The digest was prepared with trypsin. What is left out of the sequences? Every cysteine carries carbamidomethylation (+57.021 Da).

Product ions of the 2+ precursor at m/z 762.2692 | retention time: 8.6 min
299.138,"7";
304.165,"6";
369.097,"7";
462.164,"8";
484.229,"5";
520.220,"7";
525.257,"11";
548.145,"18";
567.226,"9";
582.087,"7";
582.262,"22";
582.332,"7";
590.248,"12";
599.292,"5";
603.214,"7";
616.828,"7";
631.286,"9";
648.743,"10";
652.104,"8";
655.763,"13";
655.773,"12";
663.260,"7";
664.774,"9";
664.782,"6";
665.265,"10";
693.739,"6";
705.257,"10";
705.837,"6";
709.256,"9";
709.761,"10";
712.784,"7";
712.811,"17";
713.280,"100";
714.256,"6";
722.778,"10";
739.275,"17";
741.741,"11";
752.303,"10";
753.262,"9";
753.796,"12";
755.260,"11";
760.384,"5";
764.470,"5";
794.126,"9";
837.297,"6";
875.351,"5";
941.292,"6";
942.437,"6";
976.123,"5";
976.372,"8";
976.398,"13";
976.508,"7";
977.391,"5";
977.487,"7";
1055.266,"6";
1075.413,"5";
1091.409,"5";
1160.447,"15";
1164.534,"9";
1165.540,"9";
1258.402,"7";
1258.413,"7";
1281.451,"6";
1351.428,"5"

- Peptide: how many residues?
  12 amino acid residues.

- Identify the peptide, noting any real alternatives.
  HQS(+79.97)DPSEDEDER
ID confidence: 99%
Also possible: nothing close

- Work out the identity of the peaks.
  713.280: precursor-98^2+
548.145: b4
1160.447: y10-98
753.262: precursor-18^2+
976.372: y8
1258.413: y10
663.260: y5
693.739: y11^2+
304.165: y2
1091.409: y9

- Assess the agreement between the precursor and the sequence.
  The calculated m/z is 762.2677, so the error is +1.9 ppm.

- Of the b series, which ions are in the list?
  b4.

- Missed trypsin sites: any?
  Zero.

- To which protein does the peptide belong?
  Serine/threonine-protein kinase Sgk3 (SGK3, Q96BR1), residues 124 to 135.